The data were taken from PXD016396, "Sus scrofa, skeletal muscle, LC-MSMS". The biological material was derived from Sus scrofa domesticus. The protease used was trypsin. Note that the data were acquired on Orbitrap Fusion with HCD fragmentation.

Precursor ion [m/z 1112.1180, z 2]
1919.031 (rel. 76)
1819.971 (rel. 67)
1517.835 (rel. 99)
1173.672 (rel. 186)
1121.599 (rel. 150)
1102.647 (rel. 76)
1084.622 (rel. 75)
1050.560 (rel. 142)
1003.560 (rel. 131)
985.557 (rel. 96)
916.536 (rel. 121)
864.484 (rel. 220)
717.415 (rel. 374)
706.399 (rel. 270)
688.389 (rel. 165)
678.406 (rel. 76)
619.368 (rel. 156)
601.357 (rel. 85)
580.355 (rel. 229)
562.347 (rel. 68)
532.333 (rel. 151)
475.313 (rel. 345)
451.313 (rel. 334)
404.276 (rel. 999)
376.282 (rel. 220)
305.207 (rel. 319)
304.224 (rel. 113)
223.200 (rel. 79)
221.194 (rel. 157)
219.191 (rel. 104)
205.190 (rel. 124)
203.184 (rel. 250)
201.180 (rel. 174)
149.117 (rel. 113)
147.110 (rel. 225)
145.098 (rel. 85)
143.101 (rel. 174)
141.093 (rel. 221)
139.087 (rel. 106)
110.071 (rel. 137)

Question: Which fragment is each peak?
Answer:
y1: 451.313
y2: 580.355
y3: 717.415
y4: 864.484
y5: 1050.560
y6: 1121.599
y10: 1517.835
y14: 1819.971
b1: 404.276
b2: 475.313
b3: 532.333
b4: 619.368
b5: 706.399
b7: 916.536
b8: 1003.560
b10: 1173.672
y2-H2O: 562.347
b4-H2O: 601.357
b5-H2O: 688.389
b8-H2O: 985.557
b9-H2O: 1084.622
a1: 376.282
a5: 678.406
imm H: 110.071

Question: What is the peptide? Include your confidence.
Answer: (itraq8)-VAGSSPISVAWFHEK(itraq8) 99%